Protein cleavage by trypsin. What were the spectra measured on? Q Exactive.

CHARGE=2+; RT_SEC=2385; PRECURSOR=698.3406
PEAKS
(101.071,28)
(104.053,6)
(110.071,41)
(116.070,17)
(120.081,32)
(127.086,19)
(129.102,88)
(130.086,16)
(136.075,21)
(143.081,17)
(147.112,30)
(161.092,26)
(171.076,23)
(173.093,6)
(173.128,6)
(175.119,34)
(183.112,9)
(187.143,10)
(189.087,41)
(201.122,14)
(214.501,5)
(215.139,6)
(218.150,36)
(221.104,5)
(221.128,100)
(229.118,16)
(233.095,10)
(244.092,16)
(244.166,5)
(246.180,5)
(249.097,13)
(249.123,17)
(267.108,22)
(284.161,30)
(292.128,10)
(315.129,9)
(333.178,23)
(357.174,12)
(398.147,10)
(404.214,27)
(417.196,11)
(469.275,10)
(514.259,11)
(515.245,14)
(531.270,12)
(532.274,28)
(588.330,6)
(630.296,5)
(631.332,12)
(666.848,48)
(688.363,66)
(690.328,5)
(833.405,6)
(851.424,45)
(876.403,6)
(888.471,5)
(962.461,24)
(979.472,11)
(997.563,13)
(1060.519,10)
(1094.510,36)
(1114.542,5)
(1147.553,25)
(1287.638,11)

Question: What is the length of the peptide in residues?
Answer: Length: 13 residues.

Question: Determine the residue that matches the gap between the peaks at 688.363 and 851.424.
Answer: Subtraction gives 163.061, which matches the residue mass of tyrosine (Y) (163.063).

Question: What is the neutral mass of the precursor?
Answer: In daltons, 1394.667, from (m/z − 1.00728) × 2.

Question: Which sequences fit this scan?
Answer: STLDQYGVQADAK
Reliability: 0.99

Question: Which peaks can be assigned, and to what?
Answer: y1 = 147.112; y2 = 218.150; y3 = 333.178; y4 = 404.214; y5 = 532.274; y7 = 688.363; y8 = 851.424; y10 = 1094.510; b2 = 189.087; b4 = 417.196; y1-H2O = 129.102; y1-NH3 = 130.086; y2-NH3 = 201.122; y5-H2O = 514.259; y5-NH3 = 515.245; y9-NH3 = 962.461; b2-H2O = 171.076; b3-H2O = 284.161; a2 = 161.092; internal TL-CO = 187.143; internal TL = 215.139; internal LD = 229.118; internal DQ = 244.092; internal QY = 292.128; internal QAD = 315.129; internal LDQ = 357.174; imm(Q) = 101.071; imm(Y) = 136.075

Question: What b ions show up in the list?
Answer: b2 and b4.